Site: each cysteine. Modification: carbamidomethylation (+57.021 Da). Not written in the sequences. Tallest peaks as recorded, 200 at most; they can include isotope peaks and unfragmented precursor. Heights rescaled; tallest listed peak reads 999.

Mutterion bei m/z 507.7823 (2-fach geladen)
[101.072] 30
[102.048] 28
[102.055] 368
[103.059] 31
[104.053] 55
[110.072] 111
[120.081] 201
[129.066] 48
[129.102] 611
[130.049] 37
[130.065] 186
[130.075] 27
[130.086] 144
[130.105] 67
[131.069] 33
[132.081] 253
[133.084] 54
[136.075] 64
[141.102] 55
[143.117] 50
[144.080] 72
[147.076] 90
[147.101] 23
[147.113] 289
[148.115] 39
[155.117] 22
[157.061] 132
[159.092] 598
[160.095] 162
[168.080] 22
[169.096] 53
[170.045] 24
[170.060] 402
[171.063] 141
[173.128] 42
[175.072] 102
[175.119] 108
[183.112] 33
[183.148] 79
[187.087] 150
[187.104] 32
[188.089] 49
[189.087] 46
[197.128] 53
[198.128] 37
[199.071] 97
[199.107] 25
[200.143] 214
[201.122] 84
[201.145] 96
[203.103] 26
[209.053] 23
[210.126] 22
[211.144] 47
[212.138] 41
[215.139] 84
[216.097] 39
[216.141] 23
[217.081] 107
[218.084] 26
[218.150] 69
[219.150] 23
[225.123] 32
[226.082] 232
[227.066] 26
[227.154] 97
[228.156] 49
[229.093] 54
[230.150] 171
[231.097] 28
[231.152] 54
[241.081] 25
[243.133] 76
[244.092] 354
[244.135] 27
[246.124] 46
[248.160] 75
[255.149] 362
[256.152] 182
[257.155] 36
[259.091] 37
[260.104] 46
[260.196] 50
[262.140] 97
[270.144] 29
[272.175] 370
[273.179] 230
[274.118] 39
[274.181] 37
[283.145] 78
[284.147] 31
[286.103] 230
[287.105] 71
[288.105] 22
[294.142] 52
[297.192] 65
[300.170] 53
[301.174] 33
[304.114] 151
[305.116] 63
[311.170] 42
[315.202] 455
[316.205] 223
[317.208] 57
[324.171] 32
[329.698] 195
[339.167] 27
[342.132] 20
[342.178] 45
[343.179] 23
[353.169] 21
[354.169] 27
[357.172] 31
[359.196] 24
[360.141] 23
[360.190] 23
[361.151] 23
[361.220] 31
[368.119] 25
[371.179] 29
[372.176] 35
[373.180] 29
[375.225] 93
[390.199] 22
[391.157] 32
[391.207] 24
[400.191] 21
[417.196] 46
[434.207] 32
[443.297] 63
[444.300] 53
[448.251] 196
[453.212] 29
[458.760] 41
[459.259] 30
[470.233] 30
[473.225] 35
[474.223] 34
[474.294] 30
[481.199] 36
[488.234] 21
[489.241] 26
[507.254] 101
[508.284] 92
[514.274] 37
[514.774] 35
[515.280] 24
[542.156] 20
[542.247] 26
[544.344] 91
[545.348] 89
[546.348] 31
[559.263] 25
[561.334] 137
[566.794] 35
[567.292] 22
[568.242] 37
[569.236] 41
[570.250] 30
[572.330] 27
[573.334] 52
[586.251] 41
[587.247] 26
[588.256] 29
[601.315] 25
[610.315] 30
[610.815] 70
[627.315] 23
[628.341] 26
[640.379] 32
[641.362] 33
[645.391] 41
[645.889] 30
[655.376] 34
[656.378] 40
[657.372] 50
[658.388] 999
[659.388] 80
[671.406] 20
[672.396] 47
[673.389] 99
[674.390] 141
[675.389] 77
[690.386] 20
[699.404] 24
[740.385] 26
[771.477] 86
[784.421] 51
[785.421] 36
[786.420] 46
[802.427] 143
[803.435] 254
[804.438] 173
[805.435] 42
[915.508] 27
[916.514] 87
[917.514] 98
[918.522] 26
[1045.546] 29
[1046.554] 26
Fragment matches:
  102.055 a1
  103.059 a1 isotope
  175.119 y1
  216.097 a2
  226.082 b2-H2O
  227.066 b2-NH3
  244.092 b2
  329.698 y6++
  339.167 b3-H2O
  357.172 b3
  361.220 y3
  448.251 y4
  561.334 y5
  640.379 y6-H2O
  641.362 y6-NH3
  658.388 y6
  659.388 y6 isotope
  771.477 y7
Top candidate: ENLPLSVSR
Match confidence: firm
Elemental formula: C43H75N13O15; Precursor mass error: -0.5 ppm; Bonds covered: 6 of 8; Protein: Mitochondrial calcium uniporter regulator 1 (Mcur1, Q9CXD6)
Probably co-isolated: WLSSEIEETKPAK [z=3] - y1 147.113, y2 218.150, b2 300.170, y3 315.202, y4 443.297, y5 544.344, y6 673.389, y7 802.427, y8 915.508

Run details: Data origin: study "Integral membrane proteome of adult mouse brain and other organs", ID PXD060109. The sample material stems from Mus musculus. Experimental condition: genotype: wild type; material: heart; extract: integral membrane fraction (carbonate-extracted); time: adult. Digestion: trypsin.